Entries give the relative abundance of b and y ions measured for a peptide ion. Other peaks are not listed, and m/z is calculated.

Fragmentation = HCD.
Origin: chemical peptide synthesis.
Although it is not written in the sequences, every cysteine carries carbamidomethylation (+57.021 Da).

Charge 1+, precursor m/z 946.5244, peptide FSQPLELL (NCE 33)
<pre>
    132.102/12 = y1
    235.108/7 = b2
    245.186/9 = y2
    363.166/18 = b3
    374.229/10 = y3
    460.219/13 = b4
    573.303/12 = b5
    584.365/100 = y5
    702.346/19 = b6
    712.424/3 = y6
    815.430/12 = b7
</pre>

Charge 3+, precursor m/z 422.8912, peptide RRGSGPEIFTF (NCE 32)
<pre>
    166.086/35 = y1
    257.646/3 = b5^2
    267.134/9 = y2
    306.172/4 = b6^2
    370.694/100 = b7^2
    427.236/37 = b8^2
    500.770/19 = b9^2
    551.294/4 = b10^2
    740.380/5 = b7
    853.464/5 = b8
</pre>

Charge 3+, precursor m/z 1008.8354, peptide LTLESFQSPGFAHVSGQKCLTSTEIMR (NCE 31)
<pre>
    175.119/13 = y1
    215.139/24 = b2
    328.223/3 = b3
    457.266/5 = b4
    736.366/6 = y6
    755.871/5 = y13^2
    805.405/5 = y14^2
    837.413/6 = y7
    873.935/17 = y15^2
    909.453/16 = y16^2
    1003.509/48 = b9
    1011.498/10 = y18^2
    1060.025/83 = y19^2
    1060.531/100 = b10
    1094.546/5 = b20^2
    1103.541/56 = y20^2
    1110.528/15 = y9
    1167.570/18 = y21^2
    1238.623/6 = y10
    1241.104/21 = y22^2
    1284.620/34 = y23^2
    1349.142/9 = y24^2
    1510.735/20 = y13
</pre>

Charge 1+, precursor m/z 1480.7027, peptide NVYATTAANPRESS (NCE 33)
<pre>
    214.119/29 = b2
    377.182/38 = b3
    448.219/32 = b4
    549.267/17 = b5
    575.278/100 = y5
    689.321/16 = y6
    721.352/14 = b7
    760.358/17 = y7
    792.389/13 = b8
    831.396/23 = y8
    906.432/13 = b9
    932.443/14 = y9
    1159.585/25 = b11
    1288.628/24 = b12
    1375.660/22 = b13
</pre>

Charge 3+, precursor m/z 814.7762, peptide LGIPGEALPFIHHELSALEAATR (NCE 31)
<pre>
    171.113/5 = b2
    175.119/7 = y1
    418.241/6 = y4
    599.315/11 = y11^2
    667.844/11 = y12^2
    818.437/10 = y8
    846.447/100 = y15^2
    902.989/13 = y16^2
    931.521/11 = y9
    938.507/21 = y17^2
    1003.029/14 = y18^2
    1031.539/38 = y19^2
    1060.563/12 = y10
    1080.066/71 = y20^2
    1197.622/12 = y11
    1334.681/14 = y12
</pre>

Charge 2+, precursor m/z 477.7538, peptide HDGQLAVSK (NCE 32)
<pre>
    147.113/94 = y1
    234.145/100 = y2
    253.093/83 = b2
    333.213/17 = y3
    404.250/16 = y4
    438.173/21 = b4
    551.257/28 = b5
    622.294/80 = b6
    702.414/25 = y7
    721.363/40 = b7
    808.395/30 = b8
    817.441/30 = y8
</pre>